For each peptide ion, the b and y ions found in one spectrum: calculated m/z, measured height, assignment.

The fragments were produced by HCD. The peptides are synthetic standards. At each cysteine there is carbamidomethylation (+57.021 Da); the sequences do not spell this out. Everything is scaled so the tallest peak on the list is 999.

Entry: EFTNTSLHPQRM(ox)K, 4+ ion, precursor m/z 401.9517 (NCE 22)
271.478	10	y6+++
277.118	20	b2
338.184	430	y5++
371.866	270	y9+++
406.713	170	y6++
409.880	140	y10+++
437.886	999	b11+++
443.563	430	y11+++
463.255	270	y7++
506.771	539	y8++
557.295	739	y9++
614.317	260	y10++
675.361	120	y5

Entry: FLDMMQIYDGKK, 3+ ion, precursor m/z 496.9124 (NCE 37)
147.113	230	y1
166.618	20	y3++
261.160	230	b2
275.208	130	y2
305.663	40	y5++
332.229	749	y3
376.187	999	b3
426.235	10	y7++
447.256	490	y4
491.755	40	y8++
507.227	140	b4
557.275	10	y9++
610.320	869	y5
614.789	10	y10++
638.268	60	b5
723.404	500	y6
766.326	20	b6
851.462	210	y7
982.503	190	y8
1113.543	20	y9
1228.570	20	y10

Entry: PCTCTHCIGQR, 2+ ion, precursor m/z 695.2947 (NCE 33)
175.119	290	y1
258.091	739	b2
303.178	160	y2
359.138	170	b3
360.199	500	y3
473.283	250	y4
516.229	140	y8++
566.753	290	y9++
633.314	559	y5
646.768	999	y10++
770.373	719	y6
871.420	579	y7
1031.451	599	y8
1132.499	949	y9
1292.529	370	y10

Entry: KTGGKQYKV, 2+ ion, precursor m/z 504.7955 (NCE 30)
230.150	69	b2
246.181	224	y2
344.193	69	b4
382.208	52	b7++
409.245	69	y3
440.748	189	y8++
446.256	999	b8++
537.303	69	y4
763.410	482	b7
779.441	448	y7
880.489	827	y8

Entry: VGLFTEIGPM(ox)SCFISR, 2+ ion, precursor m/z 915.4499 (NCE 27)
175.119	40	y1
262.151	90	y2
270.181	190	b3
375.235	30	y3
417.250	40	b4
518.297	30	b5
522.303	40	y4
535.742	20	y9++
592.284	40	y10++
647.340	200	b6
682.334	40	y5
707.329	20	y12++
760.424	90	b7
769.366	60	y6
780.863	30	y13++
817.445	60	b8
837.405	30	y14++
1013.454	360	y8
1070.476	999	y9
1183.560	300	y10
1312.602	140	y11
1413.650	180	y12
1560.719	40	y13

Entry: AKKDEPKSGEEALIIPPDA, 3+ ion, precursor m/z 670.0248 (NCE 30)
200.139	20	b2
205.082	10	y2
302.135	220	y3
399.187	999	y4
443.261	10	b4
512.271	20	y5
572.304	40	b5
600.299	10	b11++
635.817	70	b12++
670.359	40	y13++
692.359	320	b13++
748.901	360	b14++
797.452	30	b7
805.443	170	b15++
853.970	10	b16++
1383.711	20	b13

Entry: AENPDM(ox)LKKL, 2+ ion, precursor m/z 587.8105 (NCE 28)
132.102	30	y1
201.087	809	b2
260.197	330	y2
315.130	350	b3
382.223	10	y6++
388.292	80	y3
430.749	320	y7++
487.771	949	y8++
501.376	40	y4
522.263	70	b9++
527.210	40	b5
552.292	130	y9++
648.411	130	y5
674.245	40	b6
763.438	90	y6
787.329	90	b7
860.491	999	y7
915.424	50	b8
974.534	380	y8
1043.519	10	b9
1103.577	10	y9

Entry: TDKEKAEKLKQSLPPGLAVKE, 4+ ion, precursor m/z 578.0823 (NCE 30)
148.060	180	y1
217.082	40	b2
276.155	100	y2
345.177	20	b3
357.213	70	y7++
375.224	50	y3
405.740	999	y8++
446.261	80	y4
462.924	20	b12+++
465.748	20	b8++
474.219	40	b4
500.619	440	b13+++
522.290	10	b9++
532.970	430	b14+++
559.345	40	y5
565.321	80	b15+++
569.827	10	y11++
584.328	40	b16+++
586.338	20	b10++
602.314	20	b5
612.703	20	y17+++
616.366	160	y6
622.023	60	b17+++
633.874	20	y12++
645.702	30	b18+++
650.367	30	b11++
673.352	20	b6
693.883	60	b12++
713.419	519	y7
750.425	539	b13++
798.951	20	b14++
802.394	10	b7
810.472	350	y8
875.989	50	b16++
932.531	10	b17++
968.049	30	b18++

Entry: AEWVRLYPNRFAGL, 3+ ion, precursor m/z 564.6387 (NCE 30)
132.102	30	y1
189.123	50	y2
201.087	150	b2
321.672	30	b5++
378.214	10	b6++
387.166	10	b3
387.716	90	y7++
603.841	40	y10++
642.336	40	b5
643.344	40	b10++
653.375	200	y11++
677.373	30	y6
716.878	20	b11++
746.415	999	y12++
752.396	40	b12++
755.420	100	b6
774.426	340	y7
780.907	60	b13++
810.936	80	y13++
918.483	40	b7
937.489	10	y8
1050.573	20	y9

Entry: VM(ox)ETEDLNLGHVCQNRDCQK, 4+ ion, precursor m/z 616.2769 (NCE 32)
147.113	140	y1
247.111	370	b2
376.154	100	b3
435.202	140	y3
448.868	140	y10+++
467.875	60	y11+++
505.570	70	y12+++
543.584	50	y13+++
550.229	30	y4
554.735	140	y8++
581.279	100	y14+++
604.269	220	y9++
619.621	90	y15+++
662.635	90	y16+++
672.798	340	y10++
696.318	270	y17+++
701.309	999	y11++
721.271	130	b6
739.332	150	y18+++
757.851	440	y12++
788.344	120	y19+++
814.873	599	y13++
820.373	90	y6
834.355	40	b7
871.415	280	y14++
928.928	410	y15++
948.432	70	y7
993.449	250	y16++
1043.973	200	y17++
1108.462	150	y8
1207.531	80	y9
1401.611	30	y11

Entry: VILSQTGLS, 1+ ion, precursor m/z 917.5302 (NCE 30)
213.160	999	b2
219.134	50	y2
326.244	460	b3
377.203	200	y4
413.276	240	b4
505.262	160	y5
541.334	130	b5
592.294	110	y6
642.382	160	b6
699.404	320	b7
705.378	90	y7
812.488	120	b8

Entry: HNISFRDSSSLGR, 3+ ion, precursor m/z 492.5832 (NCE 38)
175.119	254	y1
232.140	54	y2
252.109	272	b2
345.224	36	y3
365.193	36	b3
432.257	91	y4
439.228	36	y8++
452.225	36	b4
512.762	36	y9++
519.289	109	y5
522.747	36	b9++
556.278	200	y10++
566.263	36	b10++
606.321	272	y6
612.820	418	y11++
669.842	999	y12++
721.348	182	y7

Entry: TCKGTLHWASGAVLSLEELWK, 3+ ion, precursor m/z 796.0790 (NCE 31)
147.113	400	y1
262.086	485	b2
333.192	457	y2
399.700	257	b7++
446.276	143	y3
492.740	342	b8++
528.258	371	b9++
571.774	228	b10++
575.319	228	y4
600.285	257	b11++
635.803	714	b12++
661.334	86	b6
685.338	485	b13++
704.361	228	y5
741.880	171	b14++
785.396	86	b15++
798.393	514	b7
817.445	285	y6
863.452	57	y15++
904.477	999	y7
906.459	143	b17++
970.980	57	b18++
999.028	57	y18++
1017.562	856	y8
1063.076	200	y19++
1116.630	285	y9
1244.688	143	y11
1270.600	86	b12
1331.721	371	y12
1369.668	57	b13
1402.758	257	y13